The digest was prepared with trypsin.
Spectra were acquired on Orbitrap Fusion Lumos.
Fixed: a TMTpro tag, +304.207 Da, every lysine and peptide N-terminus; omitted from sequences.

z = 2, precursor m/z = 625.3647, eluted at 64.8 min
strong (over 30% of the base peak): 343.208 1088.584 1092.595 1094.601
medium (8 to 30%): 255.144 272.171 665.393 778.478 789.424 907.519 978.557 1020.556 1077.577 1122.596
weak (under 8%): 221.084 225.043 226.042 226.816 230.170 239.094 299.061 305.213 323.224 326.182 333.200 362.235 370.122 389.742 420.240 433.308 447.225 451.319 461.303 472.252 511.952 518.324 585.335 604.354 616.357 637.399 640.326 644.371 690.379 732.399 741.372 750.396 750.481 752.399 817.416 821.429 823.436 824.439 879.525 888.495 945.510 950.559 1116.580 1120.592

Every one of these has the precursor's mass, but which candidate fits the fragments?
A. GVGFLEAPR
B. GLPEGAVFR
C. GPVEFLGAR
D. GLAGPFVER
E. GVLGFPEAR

Select A (GVGFLEAPR). Matched b and y ions by option: 14 for A, 2 for B, 2 for C, 2 for D and 6 for E.

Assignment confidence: 0.99
Labelled peaks: 343.208 (y3); 665.393 (b4); 907.519 (b6); 255.144 (y2-NH3); 778.478 (b5); 978.557 (b7); 272.171 (y2); 789.424 (y7); 518.324 (b3); 461.303 (b2); 362.235 (b1); 326.182 (y3-NH3); 637.399 (a4); 879.525 (a6); 433.308 (a2); 472.252 (y4); 305.213 (whole tag); 888.495 (y8); 585.335 (y5); 616.357 (precursor-H2O++); 732.399 (y6); 750.481 (a5); 950.559 (a7); 447.225 (GFLE internal)